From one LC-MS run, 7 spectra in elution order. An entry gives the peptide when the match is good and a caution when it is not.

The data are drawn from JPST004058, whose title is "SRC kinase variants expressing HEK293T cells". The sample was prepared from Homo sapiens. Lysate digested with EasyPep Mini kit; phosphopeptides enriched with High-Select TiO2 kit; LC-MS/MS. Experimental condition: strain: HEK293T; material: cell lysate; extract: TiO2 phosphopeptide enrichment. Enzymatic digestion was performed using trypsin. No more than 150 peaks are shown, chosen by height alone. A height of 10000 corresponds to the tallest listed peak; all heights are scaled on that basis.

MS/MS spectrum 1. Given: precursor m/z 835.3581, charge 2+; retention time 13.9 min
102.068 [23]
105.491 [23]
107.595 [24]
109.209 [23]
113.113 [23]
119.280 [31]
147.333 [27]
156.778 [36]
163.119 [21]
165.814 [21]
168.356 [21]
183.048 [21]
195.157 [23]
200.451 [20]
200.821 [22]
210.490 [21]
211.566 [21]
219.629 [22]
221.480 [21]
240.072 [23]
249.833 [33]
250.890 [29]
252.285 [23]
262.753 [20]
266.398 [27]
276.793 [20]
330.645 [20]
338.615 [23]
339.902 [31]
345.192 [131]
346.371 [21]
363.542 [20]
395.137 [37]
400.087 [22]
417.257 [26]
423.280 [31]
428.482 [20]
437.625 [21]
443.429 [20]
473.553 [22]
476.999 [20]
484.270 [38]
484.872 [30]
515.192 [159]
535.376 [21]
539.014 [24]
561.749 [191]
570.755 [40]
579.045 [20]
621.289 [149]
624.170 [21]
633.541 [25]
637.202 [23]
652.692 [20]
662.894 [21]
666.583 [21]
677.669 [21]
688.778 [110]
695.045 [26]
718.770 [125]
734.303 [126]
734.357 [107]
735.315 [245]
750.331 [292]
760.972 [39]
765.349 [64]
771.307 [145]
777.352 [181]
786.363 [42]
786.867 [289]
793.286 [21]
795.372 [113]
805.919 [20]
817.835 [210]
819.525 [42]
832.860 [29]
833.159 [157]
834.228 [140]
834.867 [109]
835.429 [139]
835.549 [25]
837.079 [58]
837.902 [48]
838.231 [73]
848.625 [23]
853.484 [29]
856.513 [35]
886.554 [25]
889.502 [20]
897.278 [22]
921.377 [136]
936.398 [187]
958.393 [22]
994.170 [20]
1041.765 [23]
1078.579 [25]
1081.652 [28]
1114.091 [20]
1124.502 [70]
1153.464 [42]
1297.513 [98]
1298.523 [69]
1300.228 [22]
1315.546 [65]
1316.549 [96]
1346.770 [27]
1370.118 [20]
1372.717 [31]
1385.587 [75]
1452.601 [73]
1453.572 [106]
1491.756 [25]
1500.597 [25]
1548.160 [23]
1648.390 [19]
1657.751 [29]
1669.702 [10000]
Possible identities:
- FHAQHEGESVS[Phospho]YAK, toss-up
- FHAQHEGESVSY[Phospho]AK, long shot
- FHAQHEGES[Phospho]VSYAK, long shot
Source protein: Nuclear receptor coactivator 2 (NCOA2, Q15596)
Identified fragments for the leading candidate:
mz,ion
561.749,b10++
621.289,b5+
734.303,y6+
750.331,b6+
786.363,precursor-H3PO4++
936.398,b8+
1297.513,y11-NH3+
1298.523,y11-NH3+ isotope
1385.587,y12+
1669.702,precursor+

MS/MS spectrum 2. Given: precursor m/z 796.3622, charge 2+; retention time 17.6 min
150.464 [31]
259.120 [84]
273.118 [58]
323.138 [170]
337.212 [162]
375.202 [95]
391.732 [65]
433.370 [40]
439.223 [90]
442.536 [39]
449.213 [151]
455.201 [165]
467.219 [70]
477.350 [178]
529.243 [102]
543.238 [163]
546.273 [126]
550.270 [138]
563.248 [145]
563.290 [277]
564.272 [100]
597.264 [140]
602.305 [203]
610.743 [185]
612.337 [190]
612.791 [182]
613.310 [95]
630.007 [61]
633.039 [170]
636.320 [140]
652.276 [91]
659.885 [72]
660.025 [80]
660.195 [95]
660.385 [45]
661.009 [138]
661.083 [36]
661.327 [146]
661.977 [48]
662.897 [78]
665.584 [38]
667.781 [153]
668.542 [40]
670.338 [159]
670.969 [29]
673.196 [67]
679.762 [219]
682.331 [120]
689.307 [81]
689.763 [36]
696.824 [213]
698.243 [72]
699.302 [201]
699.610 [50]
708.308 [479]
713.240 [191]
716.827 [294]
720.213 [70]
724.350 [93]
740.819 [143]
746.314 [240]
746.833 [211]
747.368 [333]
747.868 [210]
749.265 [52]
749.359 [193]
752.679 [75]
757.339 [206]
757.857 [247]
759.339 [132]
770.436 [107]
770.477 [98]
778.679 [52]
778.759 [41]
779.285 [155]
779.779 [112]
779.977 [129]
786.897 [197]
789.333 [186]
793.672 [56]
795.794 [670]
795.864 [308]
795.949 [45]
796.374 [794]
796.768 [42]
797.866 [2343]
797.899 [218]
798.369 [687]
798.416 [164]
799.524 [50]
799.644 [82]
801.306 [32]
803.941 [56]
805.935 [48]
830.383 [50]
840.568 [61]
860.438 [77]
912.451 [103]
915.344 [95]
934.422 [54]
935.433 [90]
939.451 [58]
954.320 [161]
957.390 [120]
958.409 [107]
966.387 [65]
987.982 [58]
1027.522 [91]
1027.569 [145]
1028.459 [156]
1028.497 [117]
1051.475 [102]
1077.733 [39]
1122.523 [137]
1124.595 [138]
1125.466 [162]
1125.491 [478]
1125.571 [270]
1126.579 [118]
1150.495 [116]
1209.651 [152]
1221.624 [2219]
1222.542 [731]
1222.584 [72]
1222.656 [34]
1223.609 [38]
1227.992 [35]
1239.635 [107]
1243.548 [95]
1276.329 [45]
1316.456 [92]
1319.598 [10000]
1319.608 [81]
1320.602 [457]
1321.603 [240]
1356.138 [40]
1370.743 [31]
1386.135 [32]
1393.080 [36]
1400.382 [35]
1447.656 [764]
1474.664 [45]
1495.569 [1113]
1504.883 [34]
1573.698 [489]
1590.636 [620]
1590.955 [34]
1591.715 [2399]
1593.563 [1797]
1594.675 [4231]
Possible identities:
- GSQPPPAAESQSS[Phospho]LR, likely
- GSQPPPAAES[Phospho]QSSLR, long shot
- GSQPPPAAESQS[Phospho]SLR, long shot
Source protein: Band 4.1-like protein 2 (EPB41L2, O43491)
Identified fragments for the leading candidate:
mz,ion
273.118,b3+
449.213,b5-H2O+
455.201,y3+
467.219,b5+
546.273,b6-H2O+
563.248,y10++
564.272,b6+
652.276,y5-H2O+
747.368,precursor-H3PO4++
747.868,precursor-H3PO4++ isotope
759.339,y14-NH3++
957.390,y8+
1027.522,y10-H3PO4+
1125.491,y10+
1221.624,y12-H3PO4+
1222.542,y11+
1319.598,y12+
1319.608,b14-H3PO4+
1320.602,y12+ isotope
1321.603,y12+ 2nd isotope
1447.656,y13+
1591.715,precursor+

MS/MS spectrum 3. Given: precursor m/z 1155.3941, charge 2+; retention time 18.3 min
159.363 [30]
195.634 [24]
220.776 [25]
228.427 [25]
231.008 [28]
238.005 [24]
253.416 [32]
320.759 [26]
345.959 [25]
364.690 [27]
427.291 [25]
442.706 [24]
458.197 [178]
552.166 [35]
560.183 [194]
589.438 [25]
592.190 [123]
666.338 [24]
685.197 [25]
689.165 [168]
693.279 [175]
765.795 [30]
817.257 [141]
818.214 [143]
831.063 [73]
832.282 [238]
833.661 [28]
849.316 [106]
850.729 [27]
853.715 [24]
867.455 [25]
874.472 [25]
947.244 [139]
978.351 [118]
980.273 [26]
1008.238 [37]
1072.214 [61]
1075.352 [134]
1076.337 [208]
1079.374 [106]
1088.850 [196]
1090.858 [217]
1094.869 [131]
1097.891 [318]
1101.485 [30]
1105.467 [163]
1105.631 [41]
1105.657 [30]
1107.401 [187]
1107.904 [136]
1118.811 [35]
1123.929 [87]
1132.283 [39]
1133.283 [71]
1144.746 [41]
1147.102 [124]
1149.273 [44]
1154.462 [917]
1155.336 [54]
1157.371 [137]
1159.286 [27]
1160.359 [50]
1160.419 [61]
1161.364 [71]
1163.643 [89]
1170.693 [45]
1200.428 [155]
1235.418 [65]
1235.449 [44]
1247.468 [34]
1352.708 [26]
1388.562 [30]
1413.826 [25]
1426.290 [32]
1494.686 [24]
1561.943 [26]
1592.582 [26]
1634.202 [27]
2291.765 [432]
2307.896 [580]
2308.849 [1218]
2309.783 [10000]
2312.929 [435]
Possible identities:
- EEGEDSMAQEEKEETGDDS[Phospho]D, toss-up
- EEGEDSMAQEEKEET[Phospho]GDDSD, long shot
Source protein: WD repeat-containing protein 55 (WDR55, Q9H6Y2)
Identified fragments for the leading candidate:
mz,ion
560.183,b5+
689.165,y6+
818.214,y7+
832.282,y14++
947.244,y8+
1075.352,y9+
1088.850,b19++
1090.858,y19++
1235.449,b11+
2309.783,precursor+

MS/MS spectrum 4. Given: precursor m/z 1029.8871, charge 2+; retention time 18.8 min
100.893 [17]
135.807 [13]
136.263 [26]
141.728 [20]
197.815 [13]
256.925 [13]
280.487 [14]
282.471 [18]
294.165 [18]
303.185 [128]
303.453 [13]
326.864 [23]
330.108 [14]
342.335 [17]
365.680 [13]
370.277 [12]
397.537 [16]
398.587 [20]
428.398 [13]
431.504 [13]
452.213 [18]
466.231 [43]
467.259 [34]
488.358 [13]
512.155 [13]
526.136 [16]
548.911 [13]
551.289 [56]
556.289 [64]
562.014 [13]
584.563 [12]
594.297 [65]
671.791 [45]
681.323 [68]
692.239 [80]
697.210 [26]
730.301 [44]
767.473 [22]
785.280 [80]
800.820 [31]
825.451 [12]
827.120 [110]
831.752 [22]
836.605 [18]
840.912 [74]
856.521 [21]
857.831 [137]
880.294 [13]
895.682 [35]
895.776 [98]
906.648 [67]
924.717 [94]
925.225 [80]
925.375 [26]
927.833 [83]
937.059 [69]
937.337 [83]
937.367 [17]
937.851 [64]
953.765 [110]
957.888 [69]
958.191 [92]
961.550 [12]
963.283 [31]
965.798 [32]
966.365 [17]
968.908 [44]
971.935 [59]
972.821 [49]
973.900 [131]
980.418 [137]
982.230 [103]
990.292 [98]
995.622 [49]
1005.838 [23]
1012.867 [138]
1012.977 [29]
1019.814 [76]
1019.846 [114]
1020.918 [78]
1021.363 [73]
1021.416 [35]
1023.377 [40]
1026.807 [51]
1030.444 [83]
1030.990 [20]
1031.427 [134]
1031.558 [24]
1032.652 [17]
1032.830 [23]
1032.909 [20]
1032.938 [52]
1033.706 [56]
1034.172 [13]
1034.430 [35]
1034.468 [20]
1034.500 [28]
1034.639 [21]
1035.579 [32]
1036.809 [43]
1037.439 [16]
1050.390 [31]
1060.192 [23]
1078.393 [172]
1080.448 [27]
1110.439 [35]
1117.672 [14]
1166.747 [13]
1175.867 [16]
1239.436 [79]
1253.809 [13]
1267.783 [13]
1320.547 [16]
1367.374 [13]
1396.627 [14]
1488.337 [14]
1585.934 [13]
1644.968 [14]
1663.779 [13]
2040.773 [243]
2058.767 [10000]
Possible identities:
- WC[Carbamidomethyl]NSGSQEEGY[Phospho]SQYQR, long shot
- WC[Carbamidomethyl]NSGSQEEGYS[Phospho]QYQR, long shot
- WC[Carbamidomethyl]NSGSQEEGYSQY[Phospho]QR, long shot
Identified fragments for the leading candidate:
mz,ion
594.297,y4+
681.323,y5+
692.239,b6+
927.833,y15-H2O++
1021.363,precursor-NH3++
1050.390,a9+
1078.393,b9+
1110.439,y8+
2058.767,precursor+

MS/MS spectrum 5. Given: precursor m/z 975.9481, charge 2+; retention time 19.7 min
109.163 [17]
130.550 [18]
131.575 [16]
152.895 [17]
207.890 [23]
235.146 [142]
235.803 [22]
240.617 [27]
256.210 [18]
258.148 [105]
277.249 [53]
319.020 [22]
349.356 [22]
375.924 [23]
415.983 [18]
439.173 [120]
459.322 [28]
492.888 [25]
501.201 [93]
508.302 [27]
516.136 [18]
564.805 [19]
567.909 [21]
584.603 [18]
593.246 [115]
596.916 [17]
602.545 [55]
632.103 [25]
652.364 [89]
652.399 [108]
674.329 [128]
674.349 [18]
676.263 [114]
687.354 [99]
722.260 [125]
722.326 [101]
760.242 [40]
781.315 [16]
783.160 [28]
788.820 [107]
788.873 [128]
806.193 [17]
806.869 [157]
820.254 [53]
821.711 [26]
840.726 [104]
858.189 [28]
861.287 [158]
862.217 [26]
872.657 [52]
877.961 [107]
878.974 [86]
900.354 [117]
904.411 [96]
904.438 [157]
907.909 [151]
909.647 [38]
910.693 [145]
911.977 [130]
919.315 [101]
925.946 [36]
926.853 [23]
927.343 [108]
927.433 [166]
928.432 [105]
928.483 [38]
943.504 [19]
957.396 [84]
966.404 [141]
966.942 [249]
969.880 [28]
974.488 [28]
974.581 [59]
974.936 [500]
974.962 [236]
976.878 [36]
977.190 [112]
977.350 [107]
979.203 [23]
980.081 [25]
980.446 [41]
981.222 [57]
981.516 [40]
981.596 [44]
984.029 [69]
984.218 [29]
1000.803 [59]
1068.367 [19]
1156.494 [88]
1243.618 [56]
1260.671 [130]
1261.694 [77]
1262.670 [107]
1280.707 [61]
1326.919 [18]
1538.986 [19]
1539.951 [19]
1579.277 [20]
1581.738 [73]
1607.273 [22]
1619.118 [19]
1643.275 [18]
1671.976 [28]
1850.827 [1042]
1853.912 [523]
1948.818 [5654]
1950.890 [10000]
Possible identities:
- AGLGSPERPPKTS[Phospho]PGS[Phospho]PR, long shot
- AGLGS[Phospho]PERPPKTSPGS[Phospho]PR, long shot
Identified fragments for the leading candidate:
mz,ion
439.173,y3+
593.246,y5+
760.242,y6+
861.287,y7+
966.942,precursor-H2O++
1260.671,b13-H3PO4+
1581.738,b16-H3PO4+
1950.890,precursor+

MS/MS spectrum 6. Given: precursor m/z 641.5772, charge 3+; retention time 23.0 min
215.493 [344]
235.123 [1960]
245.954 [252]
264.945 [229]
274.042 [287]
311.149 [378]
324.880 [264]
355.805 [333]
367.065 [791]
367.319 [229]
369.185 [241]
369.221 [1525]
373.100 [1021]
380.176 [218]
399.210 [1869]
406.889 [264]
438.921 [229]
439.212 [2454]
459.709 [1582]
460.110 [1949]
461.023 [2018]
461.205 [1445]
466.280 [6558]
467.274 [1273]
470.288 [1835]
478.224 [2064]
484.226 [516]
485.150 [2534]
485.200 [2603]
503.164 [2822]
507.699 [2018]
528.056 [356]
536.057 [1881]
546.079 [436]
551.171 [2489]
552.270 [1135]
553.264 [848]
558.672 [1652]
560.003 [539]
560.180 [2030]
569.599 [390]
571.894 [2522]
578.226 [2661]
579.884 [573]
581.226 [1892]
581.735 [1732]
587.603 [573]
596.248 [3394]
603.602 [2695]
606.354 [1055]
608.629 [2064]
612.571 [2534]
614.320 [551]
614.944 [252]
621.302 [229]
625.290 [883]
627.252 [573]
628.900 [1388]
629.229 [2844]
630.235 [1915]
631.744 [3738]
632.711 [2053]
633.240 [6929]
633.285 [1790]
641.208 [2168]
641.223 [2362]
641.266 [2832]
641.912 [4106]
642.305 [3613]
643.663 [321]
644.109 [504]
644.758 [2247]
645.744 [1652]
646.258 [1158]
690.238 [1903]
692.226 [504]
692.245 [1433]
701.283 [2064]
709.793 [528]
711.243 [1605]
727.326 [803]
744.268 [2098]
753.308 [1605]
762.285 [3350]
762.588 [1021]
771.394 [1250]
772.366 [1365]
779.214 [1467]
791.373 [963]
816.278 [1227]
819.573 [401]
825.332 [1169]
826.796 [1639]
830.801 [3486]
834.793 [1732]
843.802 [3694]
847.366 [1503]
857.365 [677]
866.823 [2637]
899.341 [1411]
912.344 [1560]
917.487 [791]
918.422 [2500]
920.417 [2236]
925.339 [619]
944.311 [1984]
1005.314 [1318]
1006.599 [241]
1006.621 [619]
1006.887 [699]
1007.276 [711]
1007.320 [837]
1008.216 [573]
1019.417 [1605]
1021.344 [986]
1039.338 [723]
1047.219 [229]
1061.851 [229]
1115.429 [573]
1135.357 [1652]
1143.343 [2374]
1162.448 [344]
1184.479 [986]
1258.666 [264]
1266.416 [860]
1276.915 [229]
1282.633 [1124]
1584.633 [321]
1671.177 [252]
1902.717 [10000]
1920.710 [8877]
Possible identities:
- FAQHGTFEY[Phospho]EY[Phospho]SQR, very likely
Precursor error: +1.3 ppm; Bonds covered: 4 of 13; Source protein: Splicing factor, proline- and glutamine-rich (SFPQ, P23246)
Identified fragments:
mz,ion
459.709,b8++
484.226,b4+
503.164,y6++
558.672,y7-H2O++
581.226,b9++
632.711,y8-NH3++
633.240,y4+
645.744,b10++
711.243,y10-H2O++
744.268,y5-H2O+
762.285,y5+
843.802,y12-H2O++
918.422,b8+
1005.314,y6+

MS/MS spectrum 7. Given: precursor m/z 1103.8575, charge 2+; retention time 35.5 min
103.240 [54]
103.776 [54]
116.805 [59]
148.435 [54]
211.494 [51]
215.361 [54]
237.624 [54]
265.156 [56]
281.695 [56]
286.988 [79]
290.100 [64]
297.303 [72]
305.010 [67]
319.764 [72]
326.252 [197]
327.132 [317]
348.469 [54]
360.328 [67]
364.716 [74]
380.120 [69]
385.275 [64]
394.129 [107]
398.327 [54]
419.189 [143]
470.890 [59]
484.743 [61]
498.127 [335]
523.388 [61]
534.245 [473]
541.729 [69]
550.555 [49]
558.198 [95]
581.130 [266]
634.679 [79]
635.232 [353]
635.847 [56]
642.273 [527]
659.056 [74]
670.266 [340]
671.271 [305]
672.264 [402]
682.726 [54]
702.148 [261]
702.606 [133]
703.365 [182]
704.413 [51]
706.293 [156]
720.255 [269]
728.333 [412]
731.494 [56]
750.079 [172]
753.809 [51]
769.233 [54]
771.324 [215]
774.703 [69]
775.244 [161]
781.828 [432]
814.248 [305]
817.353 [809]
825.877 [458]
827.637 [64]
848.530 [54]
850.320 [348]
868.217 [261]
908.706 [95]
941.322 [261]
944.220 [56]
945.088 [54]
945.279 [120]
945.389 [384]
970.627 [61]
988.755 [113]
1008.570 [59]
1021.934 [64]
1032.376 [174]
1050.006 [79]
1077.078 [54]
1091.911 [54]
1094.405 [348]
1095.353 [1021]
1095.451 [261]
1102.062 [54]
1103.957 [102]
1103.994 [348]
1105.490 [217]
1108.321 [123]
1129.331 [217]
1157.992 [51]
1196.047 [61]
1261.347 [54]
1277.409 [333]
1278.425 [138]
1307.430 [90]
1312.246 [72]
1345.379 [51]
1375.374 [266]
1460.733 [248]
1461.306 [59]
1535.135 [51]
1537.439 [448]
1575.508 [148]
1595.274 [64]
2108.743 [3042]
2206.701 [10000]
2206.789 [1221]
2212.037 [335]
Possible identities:
- YYDDIYFDS[Phospho]DS[Phospho]EDEDR, likely
- YYDDIY[Phospho]FDSDS[Phospho]EDEDR, long shot
Source protein: E2F-associated phosphoprotein (EAPP, Q56P03)
Identified fragments for the leading candidate:
mz,ion
327.132,b2+
419.189,y3+
642.273,a5+
670.266,b5+
671.271,b5+ isotope
769.233,y11++
945.279,y7+
1095.353,precursor-NH3++
1095.451,b8+
1129.331,y9-H3PO4+
1537.439,y11+
1575.508,b12-H3PO4+
2206.701,precursor+